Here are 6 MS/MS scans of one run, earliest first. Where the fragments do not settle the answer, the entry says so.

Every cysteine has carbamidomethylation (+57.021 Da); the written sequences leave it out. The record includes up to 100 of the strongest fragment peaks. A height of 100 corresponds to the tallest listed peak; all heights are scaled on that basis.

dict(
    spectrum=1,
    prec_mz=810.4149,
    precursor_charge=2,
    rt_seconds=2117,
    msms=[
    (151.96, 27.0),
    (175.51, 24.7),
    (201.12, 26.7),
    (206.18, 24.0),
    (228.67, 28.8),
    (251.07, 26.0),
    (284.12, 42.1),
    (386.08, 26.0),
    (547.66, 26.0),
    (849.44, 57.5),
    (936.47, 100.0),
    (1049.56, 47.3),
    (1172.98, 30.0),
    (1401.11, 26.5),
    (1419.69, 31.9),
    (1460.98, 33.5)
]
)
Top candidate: TVSPDALSGTSASAVTR [fairly confident, 90%]
Modified residues: none
Formula: C66H114N20O27
Cleavages seen: 4 of 16
Neutral mass: 1618.815 Da
Peaks accounted for: 849.44: y9; 936.47: y10; 1049.56: y11; 1419.69: y15; 201.12: b2; 284.12: internal PDA

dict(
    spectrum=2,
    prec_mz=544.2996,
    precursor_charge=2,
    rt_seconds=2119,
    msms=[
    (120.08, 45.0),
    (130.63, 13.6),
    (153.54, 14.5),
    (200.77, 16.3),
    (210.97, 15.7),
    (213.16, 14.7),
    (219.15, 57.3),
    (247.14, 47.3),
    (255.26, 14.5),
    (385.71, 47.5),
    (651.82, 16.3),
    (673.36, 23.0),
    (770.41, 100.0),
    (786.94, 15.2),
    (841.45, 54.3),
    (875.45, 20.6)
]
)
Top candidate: VFAPELQQR [leaning, 75%] or something unlisted [doubtful, 25%]
Neutral mass: 1086.585 Da
Peaks accounted for: 673.36: y5; 770.41: y6; 385.71: y6^2; 841.45: y7; 247.14: b2; 219.15: a2; 120.08: immonium F

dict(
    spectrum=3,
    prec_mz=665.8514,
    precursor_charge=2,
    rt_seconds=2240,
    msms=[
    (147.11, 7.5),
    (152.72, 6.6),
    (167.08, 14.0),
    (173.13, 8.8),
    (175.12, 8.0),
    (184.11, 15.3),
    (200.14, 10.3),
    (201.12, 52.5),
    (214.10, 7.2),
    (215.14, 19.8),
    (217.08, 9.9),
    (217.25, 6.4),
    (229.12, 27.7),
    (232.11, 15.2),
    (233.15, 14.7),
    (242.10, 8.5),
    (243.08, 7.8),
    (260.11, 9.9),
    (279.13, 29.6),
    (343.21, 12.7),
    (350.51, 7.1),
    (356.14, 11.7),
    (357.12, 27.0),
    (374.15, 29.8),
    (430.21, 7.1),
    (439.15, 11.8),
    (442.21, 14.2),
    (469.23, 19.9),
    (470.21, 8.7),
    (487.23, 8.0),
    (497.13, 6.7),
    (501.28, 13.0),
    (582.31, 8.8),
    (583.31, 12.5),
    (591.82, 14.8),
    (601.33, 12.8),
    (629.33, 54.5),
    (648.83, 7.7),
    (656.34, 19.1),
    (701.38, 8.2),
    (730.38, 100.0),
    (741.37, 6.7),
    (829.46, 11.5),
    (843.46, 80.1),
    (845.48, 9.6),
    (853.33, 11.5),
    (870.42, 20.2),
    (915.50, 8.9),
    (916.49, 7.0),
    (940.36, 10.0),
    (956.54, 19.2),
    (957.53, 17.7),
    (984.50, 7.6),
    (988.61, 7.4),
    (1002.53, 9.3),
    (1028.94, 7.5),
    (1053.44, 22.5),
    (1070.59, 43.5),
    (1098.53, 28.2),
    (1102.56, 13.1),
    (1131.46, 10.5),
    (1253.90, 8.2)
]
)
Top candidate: QMNILTGASAPAR isolated at M+1 [confident, 99%]
Modified residues: none
Formula: C55H96N18O18S
Cleavages seen: 9 of 12
Neutral mass: 1329.688 Da (M+1 peak)
Peaks accounted for: 175.12: y1; 343.21: y3; 501.28: y5; 629.33: y7; 730.38: y8; 843.46: y9; 956.54: y10; 1070.59: y11; 601.33: y12^2; 260.11: b2; 374.15: b3; 487.23: b4; 701.38: b6; 242.10: b2-H2O; 243.08: b2-NH3; 356.14: b3-H2O; 357.12: b3-NH3; 469.23: b4-H2O; 470.21: b4-NH3; 582.31: b5-H2O; 232.11: a2; 656.34: precursor-H2O^2; 215.14: internal LT

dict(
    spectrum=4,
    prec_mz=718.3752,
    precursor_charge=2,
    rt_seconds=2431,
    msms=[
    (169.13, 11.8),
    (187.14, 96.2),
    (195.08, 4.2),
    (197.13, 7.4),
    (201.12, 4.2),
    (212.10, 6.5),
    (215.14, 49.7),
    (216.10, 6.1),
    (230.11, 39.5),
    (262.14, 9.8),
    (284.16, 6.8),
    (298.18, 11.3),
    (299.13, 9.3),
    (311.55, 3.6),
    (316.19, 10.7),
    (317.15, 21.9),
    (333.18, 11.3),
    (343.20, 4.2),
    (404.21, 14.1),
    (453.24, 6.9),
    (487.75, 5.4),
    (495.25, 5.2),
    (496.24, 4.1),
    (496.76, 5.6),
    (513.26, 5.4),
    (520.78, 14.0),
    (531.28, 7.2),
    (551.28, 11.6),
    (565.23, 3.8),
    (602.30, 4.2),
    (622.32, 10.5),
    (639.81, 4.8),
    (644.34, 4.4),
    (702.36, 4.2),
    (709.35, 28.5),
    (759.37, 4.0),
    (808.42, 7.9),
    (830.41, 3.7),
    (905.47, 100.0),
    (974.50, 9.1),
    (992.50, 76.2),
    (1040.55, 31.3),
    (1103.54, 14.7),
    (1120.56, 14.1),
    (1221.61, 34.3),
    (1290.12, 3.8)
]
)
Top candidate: TLTQSPVSAFAADK [confident, 99%]
Modified residues: none
Formula: C63H102N16O22
Cleavages seen: 11 of 13
Neutral mass: 1434.736 Da
Peaks accounted for: 262.14: y2; 333.18: y3; 404.21: y4; 551.28: y5; 622.32: y6; 709.35: y7; 808.42: y8; 905.47: y9; 453.24: y9^2; 992.50: y10; 496.76: y10^2; 1120.56: y11; 1221.61: y12; 215.14: b2; 316.19: b3; 531.28: b5; 974.50: y10-H2O; 487.75: y10-H2O^2; 1103.54: y11-NH3; 602.30: y12-H2O^2; 197.13: b2-H2O; 298.18: b3-H2O; 513.26: b5-H2O; 187.14: a2; 212.10: internal TQ-H2O; 216.10: internal QS; 230.11: internal TQ; 284.16: internal SPV; 299.13: internal TQS-H2O; 317.15: internal TQS; 343.20: internal LTQ

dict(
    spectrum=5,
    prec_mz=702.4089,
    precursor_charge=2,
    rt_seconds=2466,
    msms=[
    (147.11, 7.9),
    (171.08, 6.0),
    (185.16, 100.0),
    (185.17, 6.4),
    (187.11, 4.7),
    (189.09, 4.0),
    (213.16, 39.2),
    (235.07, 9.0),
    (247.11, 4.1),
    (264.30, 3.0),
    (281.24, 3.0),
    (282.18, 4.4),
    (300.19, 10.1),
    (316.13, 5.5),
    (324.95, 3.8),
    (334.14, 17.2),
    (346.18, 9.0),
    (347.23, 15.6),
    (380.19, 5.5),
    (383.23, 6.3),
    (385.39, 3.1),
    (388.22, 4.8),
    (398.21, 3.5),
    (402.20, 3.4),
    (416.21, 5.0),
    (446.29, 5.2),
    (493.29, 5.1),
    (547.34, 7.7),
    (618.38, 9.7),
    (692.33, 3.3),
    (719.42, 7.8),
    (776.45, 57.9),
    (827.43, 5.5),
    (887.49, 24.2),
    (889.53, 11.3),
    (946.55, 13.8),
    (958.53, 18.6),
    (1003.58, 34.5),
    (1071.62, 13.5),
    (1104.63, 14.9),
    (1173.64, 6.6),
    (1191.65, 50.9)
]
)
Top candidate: LVSTGGLGTATVSIK [confident, 99%]
Modified residues: none
Formula: C61H110N16O21
Cleavages seen: 12 of 14
Neutral mass: 1402.803 Da
Peaks accounted for: 147.11: y1; 347.23: y3; 446.29: y4; 547.34: y5; 618.38: y6; 719.42: y7; 776.45: y8; 889.53: y9; 946.55: y10; 1003.58: y11; 1104.63: y12; 1191.65: y13; 213.16: b2; 300.19: b3; 493.29: y11-H2O^2; 1173.64: y13-H2O; 282.18: b3-H2O; 383.23: b4-H2O; 185.16: a2; 171.08: internal ST-H2O; 187.11: internal VS; 189.09: internal ST

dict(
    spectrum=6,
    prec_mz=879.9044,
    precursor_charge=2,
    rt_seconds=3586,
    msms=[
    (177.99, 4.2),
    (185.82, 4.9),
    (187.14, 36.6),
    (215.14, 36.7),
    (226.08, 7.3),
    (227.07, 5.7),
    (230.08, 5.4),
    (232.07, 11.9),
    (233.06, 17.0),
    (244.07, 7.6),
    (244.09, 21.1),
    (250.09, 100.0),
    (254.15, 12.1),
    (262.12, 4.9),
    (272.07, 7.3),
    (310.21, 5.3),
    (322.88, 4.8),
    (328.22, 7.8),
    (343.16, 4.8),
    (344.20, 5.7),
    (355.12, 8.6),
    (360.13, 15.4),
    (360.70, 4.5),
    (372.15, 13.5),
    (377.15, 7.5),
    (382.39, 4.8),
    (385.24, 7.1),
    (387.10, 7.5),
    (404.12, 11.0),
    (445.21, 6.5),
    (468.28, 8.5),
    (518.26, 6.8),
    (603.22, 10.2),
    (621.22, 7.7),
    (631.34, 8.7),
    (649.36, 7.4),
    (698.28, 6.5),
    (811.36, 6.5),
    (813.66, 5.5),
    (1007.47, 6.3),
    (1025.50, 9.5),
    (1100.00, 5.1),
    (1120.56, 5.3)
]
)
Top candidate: TLLGTYFNDLQDQCA [confident, 99%]
Modified residues: only the fixed ones
Formula: C76H115N19O27S
Cleavages seen: 7 of 14
Neutral mass: 1757.794 Da
Peaks accounted for: 250.09: y2; 621.22: y5; 215.14: b2; 328.22: b3; 385.24: b4; 649.36: b6; 1025.50: b9; 232.07: y2-H2O; 360.13: y3-H2O; 603.22: y5-H2O; 310.21: b3-H2O; 468.28: b5-H2O; 631.34: b6-H2O; 1007.47: b9-H2O; 1120.56: b10-H2O; 187.14: a2; 230.08: internal ND; 244.09: internal QD; 262.12: internal FN; 343.16: internal NDL; 372.15: internal QDQ; 377.15: internal FND; 404.12: internal DQC

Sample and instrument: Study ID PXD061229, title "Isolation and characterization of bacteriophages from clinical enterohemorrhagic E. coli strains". Phages purified on CsCl gradient, dialyzed, acetone precipitated, urea denatured, reduced/alkylated, C18 SPE cleanup, overnight trypsin digestion; nano-LC on C18 EasySpray column, 90 min gradient, DDA on Orbitrap Fusion Lumos. Experimental condition: organism: Escherichia phage; strain: phi296; material: CsCl-purified phage particles; shiga toxin gene: absent. Proteins were subjected to digestion with trypsin. Tandem mass spectra were obtained on Orbitrap Fusion Lumos by means of HCD fragmentation.